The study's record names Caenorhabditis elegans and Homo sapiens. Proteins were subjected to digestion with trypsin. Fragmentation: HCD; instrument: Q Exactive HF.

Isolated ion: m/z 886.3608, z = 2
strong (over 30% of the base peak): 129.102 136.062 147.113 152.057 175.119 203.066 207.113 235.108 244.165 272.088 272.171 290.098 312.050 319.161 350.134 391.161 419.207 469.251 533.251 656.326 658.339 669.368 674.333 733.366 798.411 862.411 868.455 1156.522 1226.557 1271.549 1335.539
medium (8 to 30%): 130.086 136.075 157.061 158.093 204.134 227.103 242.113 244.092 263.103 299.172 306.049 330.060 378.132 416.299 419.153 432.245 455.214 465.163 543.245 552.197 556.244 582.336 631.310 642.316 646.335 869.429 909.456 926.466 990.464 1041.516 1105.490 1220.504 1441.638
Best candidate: SDSFDDDQESLNM(+15.99)PR (confidence 0.99)
Intensity explained: 47% | From protein: Transmembrane protein (CELE_ZK688.11, Q27GV3) | Taxon: Caenorhabditis elegans
Fragment assignments:
y1: 175.119
y2: 272.171
y3: 419.207
y4: 533.251
y5: 646.335
y6: 733.366
y7: 862.411
y8: 990.464
y9: 1105.490
y10: 1220.504
y11: 1335.539
b2: 203.066
b3: 290.098
b5: 552.197
y1-NH3: 158.093
y4-CH4SO: 469.251
y5-CH4SO: 582.336
y6-CH4SO: 669.368
y7-CH4SO: 798.411
y8-CH4SO: 926.466
y10-CH4SO: 1156.522
y11-CH4SO: 1271.549
b3-H2O: 272.088
b4-H2O: 419.153
int DSF: 350.134
int FDD: 378.132
int DSFD: 465.163